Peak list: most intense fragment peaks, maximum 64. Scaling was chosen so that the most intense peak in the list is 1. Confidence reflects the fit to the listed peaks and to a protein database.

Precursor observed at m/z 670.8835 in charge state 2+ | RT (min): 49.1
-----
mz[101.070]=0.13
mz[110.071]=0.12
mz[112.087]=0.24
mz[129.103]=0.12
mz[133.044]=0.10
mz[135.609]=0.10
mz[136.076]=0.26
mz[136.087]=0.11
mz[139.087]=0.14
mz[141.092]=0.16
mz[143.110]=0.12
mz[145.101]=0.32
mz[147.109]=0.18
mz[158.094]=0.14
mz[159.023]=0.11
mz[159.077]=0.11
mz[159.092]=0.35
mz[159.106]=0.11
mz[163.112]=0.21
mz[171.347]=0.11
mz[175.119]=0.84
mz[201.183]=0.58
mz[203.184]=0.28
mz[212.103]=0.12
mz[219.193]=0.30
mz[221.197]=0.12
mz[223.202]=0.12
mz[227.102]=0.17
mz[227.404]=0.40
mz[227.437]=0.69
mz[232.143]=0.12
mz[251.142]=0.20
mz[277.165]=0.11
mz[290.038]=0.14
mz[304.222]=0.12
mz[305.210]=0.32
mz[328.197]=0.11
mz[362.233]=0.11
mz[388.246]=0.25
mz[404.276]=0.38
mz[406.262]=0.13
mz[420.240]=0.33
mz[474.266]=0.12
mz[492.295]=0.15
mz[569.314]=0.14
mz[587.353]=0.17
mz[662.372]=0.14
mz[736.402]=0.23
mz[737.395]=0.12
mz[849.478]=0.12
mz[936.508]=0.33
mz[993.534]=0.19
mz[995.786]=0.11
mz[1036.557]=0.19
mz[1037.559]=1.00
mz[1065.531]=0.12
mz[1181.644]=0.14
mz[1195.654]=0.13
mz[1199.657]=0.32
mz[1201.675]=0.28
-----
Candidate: [iTRAQ8plex]-TGC[Carbamidomethyl]LLFLGR
P(correct): 0.90
PTMs: an iTRAQ 8-plex tag on the N-terminus and carbamidomethylation on C3
Precursor mass error: -4.8 ppm
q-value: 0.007
Protein match: Serpin family D member 1 (SERPIND1, A0A452ES52)
Taxon: Capra hircus
Marked peaks:
| m/z | ion |
|---|---|
| 175.12 | y1 |
| 112.09 | imm. R-17 |
| 736.40 | b4 |
| 492.30 | y4 |
| 158.09 | y1-17 |
| 662.37 | precursor-17^2 |
| 406.26 | b1 |
| 232.14 | y2 |
| 849.48 | b5 |
| 328.20 | y3-17 |
| 133.04 | imm. C(cam) |

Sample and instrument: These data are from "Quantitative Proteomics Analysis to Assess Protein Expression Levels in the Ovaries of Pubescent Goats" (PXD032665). The analysed material came from Capra hircus. Digestion protease: trypsin. Mass spectrometer used: Q Exactive HF.